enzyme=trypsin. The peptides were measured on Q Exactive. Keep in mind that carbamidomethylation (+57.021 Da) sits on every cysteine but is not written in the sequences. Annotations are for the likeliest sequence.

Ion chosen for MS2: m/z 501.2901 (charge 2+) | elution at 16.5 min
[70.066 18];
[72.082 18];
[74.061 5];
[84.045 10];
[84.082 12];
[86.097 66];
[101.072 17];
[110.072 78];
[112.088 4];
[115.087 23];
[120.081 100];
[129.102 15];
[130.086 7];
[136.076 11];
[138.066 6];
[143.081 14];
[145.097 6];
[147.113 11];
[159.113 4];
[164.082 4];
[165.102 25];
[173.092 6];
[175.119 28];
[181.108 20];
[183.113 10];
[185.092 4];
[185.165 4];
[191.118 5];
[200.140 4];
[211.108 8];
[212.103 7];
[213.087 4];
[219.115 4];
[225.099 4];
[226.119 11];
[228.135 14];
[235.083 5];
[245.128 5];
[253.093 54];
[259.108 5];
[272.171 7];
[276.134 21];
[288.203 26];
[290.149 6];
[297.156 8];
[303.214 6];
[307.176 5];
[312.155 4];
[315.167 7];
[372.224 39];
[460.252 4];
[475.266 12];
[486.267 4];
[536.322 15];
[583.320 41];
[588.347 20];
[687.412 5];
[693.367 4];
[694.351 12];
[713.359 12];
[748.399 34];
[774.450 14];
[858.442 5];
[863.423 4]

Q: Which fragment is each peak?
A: 147.113: y1+ +K, 303.214: y2+ +R, 475.266: y4+ +GD, 588.347: y5+ +L, 687.412: y6+ +V, 774.450: y7+ +S, 228.135: b2+ +LN, 315.167: b3+ +S, 129.102: y1-H2O+, 130.086: y1-NH3+, 211.108: b2-NH3+, 297.156: b3-H2O+, 200.140: a2+, 72.082: imm(V), 84.082: imm(K-NH3), 86.097: imm(L/I), 112.088: imm(R-NH3)

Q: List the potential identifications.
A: LNSVLGDRK
Confidence: very high, 99%

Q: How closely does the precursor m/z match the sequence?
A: Error -0.9 ppm vs. calculated m/z 501.2905.

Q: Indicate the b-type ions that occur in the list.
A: b2 and b3.

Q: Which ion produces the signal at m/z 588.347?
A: The signal at m/z 588.347 corresponds to y5+, namely the last 5 residues (LGDRK), charge 1+.